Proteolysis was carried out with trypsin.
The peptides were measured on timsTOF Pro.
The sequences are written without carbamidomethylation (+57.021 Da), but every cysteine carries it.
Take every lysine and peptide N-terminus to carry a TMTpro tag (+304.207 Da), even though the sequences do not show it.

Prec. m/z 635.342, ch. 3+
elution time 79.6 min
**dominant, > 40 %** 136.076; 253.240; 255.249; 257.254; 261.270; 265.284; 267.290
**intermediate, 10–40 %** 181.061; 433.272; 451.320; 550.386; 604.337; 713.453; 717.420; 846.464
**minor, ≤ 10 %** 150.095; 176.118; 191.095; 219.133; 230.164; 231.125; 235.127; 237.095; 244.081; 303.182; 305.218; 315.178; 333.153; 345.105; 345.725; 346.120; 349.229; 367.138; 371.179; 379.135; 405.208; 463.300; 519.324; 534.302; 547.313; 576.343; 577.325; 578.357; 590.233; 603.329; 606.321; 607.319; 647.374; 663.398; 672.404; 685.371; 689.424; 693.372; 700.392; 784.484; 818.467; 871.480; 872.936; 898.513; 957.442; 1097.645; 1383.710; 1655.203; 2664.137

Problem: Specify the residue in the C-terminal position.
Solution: K, that is, lysine.

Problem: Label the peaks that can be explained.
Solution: 451.32: y1, 550.39: y2, 713.45: y3, 784.48: y4, 433.27: b1, 547.31: b2, 604.34: b3, 717.42: b4, 846.46: b5, 700.39: b4-NH3, 519.32: a2, 576.34: a3, 689.42: a4, 818.47: a5, 346.12: CGGA internal, 136.08: imm Y

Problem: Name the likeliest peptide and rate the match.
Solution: QNGIECGGAYVK
Match confidence: near certain

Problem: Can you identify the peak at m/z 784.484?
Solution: The ion y4 accounts for m/z 784.484: the last 4 residues (AYVK), charge 1+.